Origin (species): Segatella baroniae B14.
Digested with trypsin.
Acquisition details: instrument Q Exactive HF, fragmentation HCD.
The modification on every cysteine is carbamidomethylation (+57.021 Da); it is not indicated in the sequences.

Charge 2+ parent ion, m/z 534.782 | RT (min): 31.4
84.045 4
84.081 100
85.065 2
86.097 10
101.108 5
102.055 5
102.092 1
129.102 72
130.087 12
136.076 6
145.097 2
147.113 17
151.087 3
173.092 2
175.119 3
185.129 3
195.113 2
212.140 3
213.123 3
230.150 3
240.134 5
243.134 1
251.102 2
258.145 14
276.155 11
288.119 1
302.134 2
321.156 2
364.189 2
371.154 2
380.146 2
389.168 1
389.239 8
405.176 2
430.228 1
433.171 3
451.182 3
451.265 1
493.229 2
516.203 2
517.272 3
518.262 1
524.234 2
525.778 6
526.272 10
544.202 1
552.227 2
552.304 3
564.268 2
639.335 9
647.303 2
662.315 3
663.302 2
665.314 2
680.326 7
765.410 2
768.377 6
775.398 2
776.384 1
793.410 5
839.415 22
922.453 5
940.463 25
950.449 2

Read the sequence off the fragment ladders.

For the precursor at m/z 534.782 in charge state 2+, the neutral mass is 1067.549 Da.

In the y series, reading runs from the C-terminus and begins at water plus a proton (19.018):
y1 147.113: +128.095 = K
y2 276.155: +129.042 = E
y3 389.239: +113.084 = L/I
y4 552.304: +163.065 = Y
y5 639.335: +87.031 = S
y6 768.377: +129.042 = E
y7 839.415: +71.038 = A
y8 940.463: +101.048 = T
From the end of the y ladder to the whole peptide (MH+): 128.09 = K

b series read N-terminus first; origin at a proton (1.007):
b2 230.150: +229.143 = a gap that fits K + T (order open)
b4 430.228: +200.078 = a gap that fits A + E (order open)
b6 680.326: +250.098 = a gap that fits S + Y (order open)
b7 793.410: +113.084 = L/I
b8 922.453: +129.043 = E
From the final b ion to the whole peptide (MH+ minus water): 128.09 = K

Assigned peptide KTAESYIEK, theoretical mass 1067.550 Da. The steps do not tell L from I, so the letters chosen there are not shown by the ladders.

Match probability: 99%
Fragment annotation:
84.045  Imm-E-H2O
84.081  Imm-K-NH3
86.097  Imm-L/I
101.108  a(1)
102.055  Imm-E
129.102  y(1)-H2O
130.087  y(1)-NH3
136.076  Imm-Y
145.097  internal TA-CO
147.113  y(1)
173.092  internal TA
212.140  b(2)-H2O
213.123  b(2)-NH3
230.150  b(2)
243.134  internal IE
251.102  internal SY
258.145  y(2)-H2O
276.155  y(2)
288.119  internal AES
302.134  internal TAE
364.189  internal SYI
380.146  internal ESY
389.168  internal TAES
389.239  y(3)
430.228  b(4)
451.182  internal AESY
493.229  internal ESYI
525.778  precursor-H2O++
526.272  precursor-NH3++
552.304  y(4)
639.335  y(5)
662.315  b(6)-H2O
663.302  b(6)-NH3
680.326  b(6)
765.410  a(7)
768.377  y(6)
775.398  b(7)-H2O
776.384  b(7)-NH3
793.410  b(7)
839.415  y(7)
922.453  b(8)
940.463  y(8)